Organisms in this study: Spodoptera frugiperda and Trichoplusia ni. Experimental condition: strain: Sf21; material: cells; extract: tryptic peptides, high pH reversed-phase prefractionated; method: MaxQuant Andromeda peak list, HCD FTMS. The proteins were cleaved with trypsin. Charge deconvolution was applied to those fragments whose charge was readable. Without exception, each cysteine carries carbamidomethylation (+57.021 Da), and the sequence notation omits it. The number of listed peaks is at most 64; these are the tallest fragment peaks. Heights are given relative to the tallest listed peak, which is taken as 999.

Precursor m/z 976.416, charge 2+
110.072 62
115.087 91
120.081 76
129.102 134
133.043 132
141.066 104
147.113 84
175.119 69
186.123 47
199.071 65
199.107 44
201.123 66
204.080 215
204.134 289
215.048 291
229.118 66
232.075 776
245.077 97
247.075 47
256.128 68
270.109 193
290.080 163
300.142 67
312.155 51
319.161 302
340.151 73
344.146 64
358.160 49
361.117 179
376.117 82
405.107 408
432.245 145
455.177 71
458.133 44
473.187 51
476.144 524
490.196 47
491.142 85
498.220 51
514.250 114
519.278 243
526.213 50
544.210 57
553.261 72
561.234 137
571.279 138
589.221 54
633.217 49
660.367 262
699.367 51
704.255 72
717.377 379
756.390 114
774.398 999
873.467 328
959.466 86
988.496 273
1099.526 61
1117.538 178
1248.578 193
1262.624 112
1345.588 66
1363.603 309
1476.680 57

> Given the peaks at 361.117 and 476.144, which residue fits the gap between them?
Gap 115.027: aspartate (D), residue mass 115.027.

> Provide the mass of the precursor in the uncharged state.
1950.817 Da = 2 × (m/z − 1.00728).

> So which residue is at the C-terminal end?
Lysine, K.

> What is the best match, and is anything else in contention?
ACEDIDMEDVGPTSLDGK
Estimated confidence: almost certain

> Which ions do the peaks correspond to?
[(147.11, "y1"), (204.13, "y2"), (319.16, "y3"), (432.25, "y4"), (519.28, "y5"), (717.38, "y7"), (774.40, "y8"), (873.47, "y9"), (988.50, "y10"), (1117.54, "y11"), (1248.58, "y12"), (1363.60, "y13"), (1476.68, "y14"), (232.08, "b2"), (361.12, "b3"), (476.14, "b4"), (704.26, "b6"), (129.10, "y1-H2O"), (186.12, "y2-H2O"), (699.37, "y7-H2O"), (756.39, "y8-H2O"), (1099.53, "y11-H2O"), (1345.59, "y13-H2O"), (458.13, "b4-H2O"), (204.08, "a2"), (199.11, "int. PT"), (201.12, "int. SL"), (229.12, "int. DI"), (245.08, "int. ED"), (247.08, "int. DM"), (256.13, "int. GPT"), (290.08, "int. CE"), (340.15, "int. EDI-H2O"), (344.15, "int. DID"), (358.16, "int. EDI"), (376.12, "int. DME"), (405.11, "int. CED"), (473.19, "int. EDID"), (491.14, "int. DMED"), (514.25, "int. PTSLD"), (133.04, "C(cam) immonium")]

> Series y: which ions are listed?
y1, y2, y3, y4, y5, y7, y8, y9, y10, y11, y12, y13 and y14.